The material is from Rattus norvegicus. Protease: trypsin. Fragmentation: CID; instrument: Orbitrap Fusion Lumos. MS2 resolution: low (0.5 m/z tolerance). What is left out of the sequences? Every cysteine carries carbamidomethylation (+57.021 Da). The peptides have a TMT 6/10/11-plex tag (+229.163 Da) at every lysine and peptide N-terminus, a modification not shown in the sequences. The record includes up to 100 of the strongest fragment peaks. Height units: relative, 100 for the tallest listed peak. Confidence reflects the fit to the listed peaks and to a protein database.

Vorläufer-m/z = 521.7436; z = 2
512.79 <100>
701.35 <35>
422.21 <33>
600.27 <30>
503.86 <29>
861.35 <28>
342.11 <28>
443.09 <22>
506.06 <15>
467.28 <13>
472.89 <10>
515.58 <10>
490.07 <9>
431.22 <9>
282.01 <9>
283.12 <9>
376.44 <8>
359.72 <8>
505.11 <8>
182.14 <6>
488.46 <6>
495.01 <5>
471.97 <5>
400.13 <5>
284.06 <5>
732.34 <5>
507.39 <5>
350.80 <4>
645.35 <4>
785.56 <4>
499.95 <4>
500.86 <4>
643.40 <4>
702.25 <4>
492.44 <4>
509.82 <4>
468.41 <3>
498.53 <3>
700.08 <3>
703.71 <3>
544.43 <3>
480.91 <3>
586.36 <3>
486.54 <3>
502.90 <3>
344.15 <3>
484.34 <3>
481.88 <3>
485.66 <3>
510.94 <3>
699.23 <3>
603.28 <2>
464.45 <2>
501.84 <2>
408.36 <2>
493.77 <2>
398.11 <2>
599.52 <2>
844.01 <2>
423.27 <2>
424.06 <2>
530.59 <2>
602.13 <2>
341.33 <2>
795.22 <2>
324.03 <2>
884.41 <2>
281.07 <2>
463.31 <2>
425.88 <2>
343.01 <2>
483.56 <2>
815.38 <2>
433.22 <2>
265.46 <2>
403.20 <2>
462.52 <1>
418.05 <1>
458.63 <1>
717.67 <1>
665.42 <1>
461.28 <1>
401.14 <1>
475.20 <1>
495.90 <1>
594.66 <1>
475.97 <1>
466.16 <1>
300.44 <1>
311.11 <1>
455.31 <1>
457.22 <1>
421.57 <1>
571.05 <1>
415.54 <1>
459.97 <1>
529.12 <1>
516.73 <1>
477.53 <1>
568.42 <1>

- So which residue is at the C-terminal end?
  Tyrosine, Y.

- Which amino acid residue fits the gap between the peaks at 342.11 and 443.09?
  gap=100.98; residue=threonine (T); residue mass=101.05

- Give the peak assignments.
  parent-H2O(2+) 512.79, b5 701.35, b4 600.27, b6 861.35, y2 342.11, y3 443.09, y1 182.14, b5 M+1 702.25, b1 344.15, y6 699.23

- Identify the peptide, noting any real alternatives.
  NQGATCY - high